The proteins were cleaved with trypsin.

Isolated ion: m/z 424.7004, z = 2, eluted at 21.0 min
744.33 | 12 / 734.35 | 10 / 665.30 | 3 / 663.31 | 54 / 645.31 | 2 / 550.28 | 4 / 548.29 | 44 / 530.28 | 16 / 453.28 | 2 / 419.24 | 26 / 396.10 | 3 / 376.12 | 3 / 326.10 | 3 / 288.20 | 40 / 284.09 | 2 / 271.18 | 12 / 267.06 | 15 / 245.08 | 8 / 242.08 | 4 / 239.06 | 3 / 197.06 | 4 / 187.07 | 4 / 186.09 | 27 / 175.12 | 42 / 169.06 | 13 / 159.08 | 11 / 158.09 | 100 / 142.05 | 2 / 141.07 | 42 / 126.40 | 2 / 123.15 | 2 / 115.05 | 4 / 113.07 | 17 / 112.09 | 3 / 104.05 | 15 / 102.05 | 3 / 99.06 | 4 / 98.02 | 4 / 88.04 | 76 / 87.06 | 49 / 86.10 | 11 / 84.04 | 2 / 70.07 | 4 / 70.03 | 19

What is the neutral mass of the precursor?
Evaluating 2 × (m/z − 1.00728) gives 847.386 Da.

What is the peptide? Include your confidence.
1) NADEMLR [0.99]

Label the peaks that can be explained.
84.04 -> Imm-E-18; 86.10 -> Imm-L/I; 87.06 -> a1; 88.04 -> Imm-D; 102.05 -> Imm-E; 104.05 -> Imm-M; 112.09 -> Imm-R-17; 158.09 -> a2; 159.08 -> internal AD-28; 169.06 -> b2-17; 175.12 -> y1; 186.09 -> b2; 187.07 -> internal AD; 245.08 -> internal DE; 271.18 -> y2-17; 284.09 -> b3-17; 288.20 -> y2; 376.12 -> internal DEM; 419.24 -> y3; 530.28 -> y4-18; 548.29 -> y4; 645.31 -> y5-18; 663.31 -> y5; 734.35 -> y6

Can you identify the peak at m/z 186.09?
The annotation at m/z 186.09 is b2, which stands for the first 2 residues (NA), charge 1+.

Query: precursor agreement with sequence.
The calculated m/z comes out at 424.7002, for an error of +0.5 ppm.

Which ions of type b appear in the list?
b2.